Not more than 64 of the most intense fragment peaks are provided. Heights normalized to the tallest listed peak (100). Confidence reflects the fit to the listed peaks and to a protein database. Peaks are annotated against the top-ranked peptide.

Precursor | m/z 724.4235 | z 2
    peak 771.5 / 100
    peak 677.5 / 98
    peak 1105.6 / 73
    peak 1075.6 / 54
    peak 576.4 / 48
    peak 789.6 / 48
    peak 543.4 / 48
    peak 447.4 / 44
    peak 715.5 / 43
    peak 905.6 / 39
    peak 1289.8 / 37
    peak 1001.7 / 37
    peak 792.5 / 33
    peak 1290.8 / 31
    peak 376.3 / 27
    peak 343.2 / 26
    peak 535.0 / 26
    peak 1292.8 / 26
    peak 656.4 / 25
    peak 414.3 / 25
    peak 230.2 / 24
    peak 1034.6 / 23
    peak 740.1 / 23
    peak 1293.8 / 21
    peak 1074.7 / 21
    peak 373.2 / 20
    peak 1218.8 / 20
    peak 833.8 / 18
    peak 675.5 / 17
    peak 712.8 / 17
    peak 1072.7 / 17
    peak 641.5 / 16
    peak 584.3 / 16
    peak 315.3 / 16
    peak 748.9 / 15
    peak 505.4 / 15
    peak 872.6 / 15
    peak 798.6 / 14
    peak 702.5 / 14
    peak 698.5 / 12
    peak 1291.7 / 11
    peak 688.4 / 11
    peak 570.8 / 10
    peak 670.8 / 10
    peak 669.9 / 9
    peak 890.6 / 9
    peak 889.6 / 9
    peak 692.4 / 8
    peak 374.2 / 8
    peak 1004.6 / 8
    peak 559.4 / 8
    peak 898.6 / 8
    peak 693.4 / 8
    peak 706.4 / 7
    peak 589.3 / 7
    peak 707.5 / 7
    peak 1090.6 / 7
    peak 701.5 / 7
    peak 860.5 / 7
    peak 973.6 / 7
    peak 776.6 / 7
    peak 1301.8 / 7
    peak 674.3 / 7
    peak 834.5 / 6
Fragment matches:
mz,ion
376.3,y1+
447.4,y2+
576.4,y3+
677.5,y4+
792.5,y5+
905.6,y6+
1034.6,y7+
1105.6,y8+
343.2,b1+
414.3,b2+
543.4,b3+
656.4,b4+
771.5,b5+
872.6,b6+
1001.7,b7+
1072.7,b8+
559.4,y3-NH3+
315.3,a1+
973.6,a7+
715.5,precursor-H2O++
Sequences that fit: {"[TMT6plex]-IAELDTEAK[TMT6plex]": "99%"}
PTMs: a TMT 6/10/11-plex tag on the N-terminus and a TMT 6/10/11-plex tag on K9 | Theoretical neutral mass: 1446.8336 Da | Share of listed intensity explained: 52% | Cleavages seen: 8 of 8 | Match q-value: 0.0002 | Source protein: Chromodomain-helicase-DNA-binding protein 6 (CHD6, Q8TD26) | Position in protein: 1029-1037 | Taxon: Homo sapiens | Precursor neutral mass: 1446.832 Da | Residues whose order the peaks leave open: none

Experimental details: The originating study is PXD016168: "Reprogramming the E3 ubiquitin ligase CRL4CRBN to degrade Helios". The sample material stems from Homo sapiens. Recorded for this sample: run type: fraction series; strain: Jurkat; material: cells; health: T-cell acute lymphoblastic leukemia cell line; time: 4 hours; tmt channels: vehicle (DMSO) x3, ALV1 1 µM, ALV2 1 µM; fraction: 15. Protease: trypsin. MS2 spectra: CID, acquired on Orbitrap Fusion Lumos. Fragments were measured at unit resolution, so match them within 0.5 m/z.